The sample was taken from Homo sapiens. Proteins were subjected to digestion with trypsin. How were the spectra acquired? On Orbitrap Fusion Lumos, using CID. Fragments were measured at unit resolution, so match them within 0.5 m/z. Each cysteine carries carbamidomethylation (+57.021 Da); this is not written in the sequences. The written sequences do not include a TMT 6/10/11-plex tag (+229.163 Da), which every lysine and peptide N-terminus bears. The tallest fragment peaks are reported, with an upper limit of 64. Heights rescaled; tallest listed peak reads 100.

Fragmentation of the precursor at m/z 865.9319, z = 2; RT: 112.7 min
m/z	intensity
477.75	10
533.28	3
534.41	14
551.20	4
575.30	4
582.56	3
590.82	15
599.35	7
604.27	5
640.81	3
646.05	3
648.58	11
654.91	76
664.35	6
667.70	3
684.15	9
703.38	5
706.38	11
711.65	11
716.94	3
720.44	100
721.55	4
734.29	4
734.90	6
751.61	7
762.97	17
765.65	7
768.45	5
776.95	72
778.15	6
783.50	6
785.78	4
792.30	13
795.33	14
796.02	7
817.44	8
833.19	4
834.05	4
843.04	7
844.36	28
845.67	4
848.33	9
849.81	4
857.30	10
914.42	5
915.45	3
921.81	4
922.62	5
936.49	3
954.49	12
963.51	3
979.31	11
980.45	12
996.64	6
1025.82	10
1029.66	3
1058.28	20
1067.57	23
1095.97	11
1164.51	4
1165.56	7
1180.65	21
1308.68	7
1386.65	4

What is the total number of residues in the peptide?
The peptide is 12 residues long.

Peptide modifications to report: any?
The answer is no.

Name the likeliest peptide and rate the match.
DVMQNHLLQMLC 99%

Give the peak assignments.
- 551.20: y4
- 664.35: y5
- 914.42: y7
- 1386.65: y11
- 575.30: b3
- 703.38: b4
- 817.44: b5
- 954.49: b6
- 477.75: b6^2
- 1067.57: b7
- 534.41: b7^2
- 1180.65: b8
- 590.82: b8^2
- 1308.68: b9
- 654.91: b9^2
- 720.44: b10^2
- 776.95: b11^2
- 533.28: y4-18
- 936.49: b6-18
- 915.45: y7 isotope